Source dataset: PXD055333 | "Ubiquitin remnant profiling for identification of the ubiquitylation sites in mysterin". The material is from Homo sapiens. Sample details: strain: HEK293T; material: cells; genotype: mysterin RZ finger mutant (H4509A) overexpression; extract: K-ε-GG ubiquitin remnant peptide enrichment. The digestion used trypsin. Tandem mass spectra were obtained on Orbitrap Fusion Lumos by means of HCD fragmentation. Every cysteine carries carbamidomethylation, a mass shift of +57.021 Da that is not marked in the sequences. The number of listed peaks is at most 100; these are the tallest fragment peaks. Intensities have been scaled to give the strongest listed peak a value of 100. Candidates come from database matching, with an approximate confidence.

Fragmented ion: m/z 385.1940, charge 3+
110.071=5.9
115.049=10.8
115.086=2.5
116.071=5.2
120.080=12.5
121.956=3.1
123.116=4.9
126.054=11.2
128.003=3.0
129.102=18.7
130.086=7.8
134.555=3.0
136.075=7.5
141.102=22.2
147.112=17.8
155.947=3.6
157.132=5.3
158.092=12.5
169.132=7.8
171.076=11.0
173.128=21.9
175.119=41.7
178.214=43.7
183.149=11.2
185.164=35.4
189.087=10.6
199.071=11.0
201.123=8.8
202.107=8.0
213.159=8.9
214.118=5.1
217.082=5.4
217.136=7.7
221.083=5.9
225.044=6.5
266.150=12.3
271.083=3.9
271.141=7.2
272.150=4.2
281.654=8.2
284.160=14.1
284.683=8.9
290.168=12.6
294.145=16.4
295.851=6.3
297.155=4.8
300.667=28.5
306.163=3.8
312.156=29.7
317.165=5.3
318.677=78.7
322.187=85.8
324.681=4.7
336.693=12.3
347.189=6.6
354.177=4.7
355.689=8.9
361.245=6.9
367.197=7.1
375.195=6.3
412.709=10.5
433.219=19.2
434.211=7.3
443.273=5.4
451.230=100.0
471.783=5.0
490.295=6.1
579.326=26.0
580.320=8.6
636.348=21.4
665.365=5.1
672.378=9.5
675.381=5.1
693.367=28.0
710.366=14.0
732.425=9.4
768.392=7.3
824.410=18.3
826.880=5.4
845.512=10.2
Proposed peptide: ESIMK[GG]EFR (prob. 99%)
Modified residues: a diglycine remnant of ubiquitin on K5
Monoisotopic mass: 1152.5597 Da
Precursor mass error: +0.4 ppm
Backbone bonds with an ion: 6 of 7
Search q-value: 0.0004
Source protein: Eukaryotic initiation factor 4A-III (EIF4A3, P38919)
Protein's organism: Homo sapiens
Marked peaks: 175.119 (y1); 322.187 (y2); 451.230 (y3); 693.367 (y4); 347.189 (y4^2); 824.410 (y5); 412.709 (y5^2); 217.082 (b2); 158.092 (y1-NH3); 433.219 (y3-H2O); 199.071 (b2-H2O); 312.156 (b3-H2O); 189.087 (a2); 120.080 (Imm-F)